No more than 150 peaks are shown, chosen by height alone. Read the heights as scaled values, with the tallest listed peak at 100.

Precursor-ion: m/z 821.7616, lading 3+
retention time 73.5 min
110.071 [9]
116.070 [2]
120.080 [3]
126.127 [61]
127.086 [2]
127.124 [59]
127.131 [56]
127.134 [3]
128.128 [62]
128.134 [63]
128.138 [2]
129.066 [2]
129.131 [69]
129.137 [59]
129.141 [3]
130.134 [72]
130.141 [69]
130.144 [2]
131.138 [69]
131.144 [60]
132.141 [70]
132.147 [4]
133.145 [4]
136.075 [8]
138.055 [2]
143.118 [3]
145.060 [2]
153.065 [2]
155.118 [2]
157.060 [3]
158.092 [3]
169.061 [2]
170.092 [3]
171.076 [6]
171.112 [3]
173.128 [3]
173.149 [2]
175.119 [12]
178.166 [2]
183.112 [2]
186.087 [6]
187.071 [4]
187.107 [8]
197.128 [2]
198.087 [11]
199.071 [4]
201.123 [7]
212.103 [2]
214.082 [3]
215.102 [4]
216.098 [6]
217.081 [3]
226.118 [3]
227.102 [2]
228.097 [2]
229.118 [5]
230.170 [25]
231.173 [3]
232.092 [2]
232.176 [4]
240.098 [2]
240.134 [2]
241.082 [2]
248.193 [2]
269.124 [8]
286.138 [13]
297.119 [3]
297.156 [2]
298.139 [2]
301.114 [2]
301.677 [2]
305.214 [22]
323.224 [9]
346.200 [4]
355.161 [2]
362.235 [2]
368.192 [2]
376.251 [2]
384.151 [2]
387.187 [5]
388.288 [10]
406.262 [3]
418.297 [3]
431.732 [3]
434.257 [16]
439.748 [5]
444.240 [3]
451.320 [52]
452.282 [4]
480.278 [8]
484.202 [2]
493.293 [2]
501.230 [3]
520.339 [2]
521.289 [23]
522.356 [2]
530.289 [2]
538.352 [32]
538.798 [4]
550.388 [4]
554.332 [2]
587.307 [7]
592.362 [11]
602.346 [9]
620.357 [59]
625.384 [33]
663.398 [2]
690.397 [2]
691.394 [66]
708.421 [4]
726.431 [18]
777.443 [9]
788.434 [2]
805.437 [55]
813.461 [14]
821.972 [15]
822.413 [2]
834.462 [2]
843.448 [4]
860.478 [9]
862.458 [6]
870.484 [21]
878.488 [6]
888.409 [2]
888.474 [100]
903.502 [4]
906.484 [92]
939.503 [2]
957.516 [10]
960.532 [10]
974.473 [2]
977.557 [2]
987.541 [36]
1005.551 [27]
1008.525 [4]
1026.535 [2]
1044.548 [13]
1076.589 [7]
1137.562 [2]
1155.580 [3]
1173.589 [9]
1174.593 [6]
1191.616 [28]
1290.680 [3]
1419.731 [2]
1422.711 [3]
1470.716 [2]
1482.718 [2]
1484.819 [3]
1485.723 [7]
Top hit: [+304.2071]-ESVANTVADVESSGSTSSK[+304.2071], 99%
PTMs: a TMTpro tag on the N-terminus and a TMTpro tag on K19; Chemical formula: C89[13C]14H173N23[15N]4O41; Calculated monoisotopic mass: 2462.2633 Da; Cleavages seen: 18 of 18; Organism: Mus musculus; Order not fixed by the main ion series: none
Ions assigned:
* 451.32 = y(1)
* 538.35 = y(2)
* 625.38 = y(3)
* 726.43 = y(4)
* 813.46 = y(5)
* 870.48 = y(6)
* 957.52 = y(7)
* 1044.55 = y(8)
* 1173.59 = y(9)
* 434.26 = b(1)
* 521.29 = b(2)
* 620.36 = b(3)
* 691.39 = b(4)
* 805.44 = b(5)
* 906.48 = b(6)
* 1005.55 = b(7)
* 1076.59 = b(8)
* 1191.62 = b(9)
* 1290.68 = b(10)
* 1419.73 = b(11)
* 520.34 = y(2)-H2O
* 708.42 = y(4)-H2O
* 939.50 = y(7)-H2O
* 1026.54 = y(8)-H2O
* 1155.58 = y(9)-H2O
* 602.35 = b(3)-H2O
* 888.47 = b(6)-H2O
* 987.54 = b(7)-H2O
* 406.26 = a(1)
* 493.29 = a(2)
* 592.36 = a(3)
* 663.40 = a(4)
* 777.44 = a(5)
* 878.49 = a(6)
* 977.56 = a(7)
* 143.12 = VA-CO internal
* 145.06 = SG internal
* 158.09 = AN-CO internal
* 171.11 = VA internal
* 173.13 = TV-CO internal
* 183.11 = TV-H2O internal
* 186.09 = AN internal
* 187.07 = AD internal
* 187.11 = SV internal
* 198.09 = NT-H2O internal
* 199.07 = ES-H2O internal
* 201.12 = TV internal
* 214.08 = SSG-H2O internal
* 215.10 = DV internal
* 216.10 = NT internal
* 217.08 = ES internal
* 229.12 = VE internal
* 232.09 = SSG internal
* 286.14 = VAD internal
* 387.19 = TVAD internal
* 305.21 = intact tag
* 126.13 = tag reporter
* 127.12 = tag reporter
* 127.13 = tag reporter
* 127.13 = tag reporter
* 128.13 = tag reporter
* 128.13 = tag reporter
* 128.14 = tag reporter
* 129.13 = tag reporter
* 129.14 = tag reporter
* 129.14 = tag reporter
* 130.13 = tag reporter
* 130.14 = tag reporter
* 130.14 = tag reporter
* 131.14 = tag reporter
* 131.14 = tag reporter
* 132.14 = tag reporter
* 132.15 = tag reporter
* 133.15 = tag reporter
* 1174.59 = y(9) iso1

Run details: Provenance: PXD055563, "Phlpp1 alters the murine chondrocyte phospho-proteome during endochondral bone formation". Sample: Mus musculus. Recorded for this sample: material: chondrocytes; extract: total protein (unenriched); fraction: 05. Protease: trypsin. MS/MS acquired on Orbitrap Fusion Lumos.